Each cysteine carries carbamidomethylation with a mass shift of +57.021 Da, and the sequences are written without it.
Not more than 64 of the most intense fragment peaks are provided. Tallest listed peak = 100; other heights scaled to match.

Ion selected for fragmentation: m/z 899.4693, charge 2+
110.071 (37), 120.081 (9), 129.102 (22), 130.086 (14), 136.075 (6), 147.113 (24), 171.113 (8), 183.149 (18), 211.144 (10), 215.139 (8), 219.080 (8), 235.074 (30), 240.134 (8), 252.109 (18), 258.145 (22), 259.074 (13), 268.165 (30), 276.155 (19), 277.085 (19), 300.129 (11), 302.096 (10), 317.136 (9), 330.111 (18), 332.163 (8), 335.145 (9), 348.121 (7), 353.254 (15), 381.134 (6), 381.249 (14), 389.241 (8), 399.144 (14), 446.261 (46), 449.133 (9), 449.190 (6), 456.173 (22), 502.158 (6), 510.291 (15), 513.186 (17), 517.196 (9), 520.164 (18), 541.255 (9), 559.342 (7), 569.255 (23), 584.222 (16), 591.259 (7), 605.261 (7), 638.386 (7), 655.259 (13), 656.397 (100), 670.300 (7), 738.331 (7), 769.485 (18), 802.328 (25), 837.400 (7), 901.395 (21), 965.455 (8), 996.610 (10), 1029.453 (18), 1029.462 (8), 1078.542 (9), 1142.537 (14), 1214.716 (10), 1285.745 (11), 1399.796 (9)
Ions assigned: imm H (110.071); imm F (120.081); y1-H2O (129.102); y1-NH3 (130.086); y1 (147.113); IG internal (171.113); LP-CO internal (183.149); LP internal (211.144); NH internal (252.109); y2-H2O (258.145); PIG internal (268.165); y2 (276.155); b3-CH4SO (335.145); b3-H2O (381.134); LPIG internal (381.249); y3 (389.241); b3 (399.144); y4 (446.261); b4-CH4SO (449.190); PIGLE internal (510.291); b4 (513.186); y5 (559.342); b5 (584.222); b6-CH4SO (591.259); y6-H2O (638.386); b6 (655.259); y6 (656.397); b7-CH4SO (738.331); y7 (769.485); b7 (802.328); b8-CH4SO (837.400); b8 (901.395); b9-CH4SO (965.455); y9 (996.610); b9 (1029.453); b10-CH4SO (1078.542); b10 (1142.537); y11 (1214.716); y12 (1285.745); y13 (1399.796)
Peptide call: M[+15.9949]NHNAAFVQLPIGLEK
Estimated confidence: very strong
Modifications: oxidation on M1; Monoisotopic mass: 1796.9243 Da; Explained intensity: 70%; Observed mass: 1796.924 Da; Order not shown by the fragments: M1-H3

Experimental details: Species listed for the study: Spodoptera frugiperda and Trichoplusia ni. The digestion used trypsin. Charge deconvolution was applied to those fragments whose charge was readable.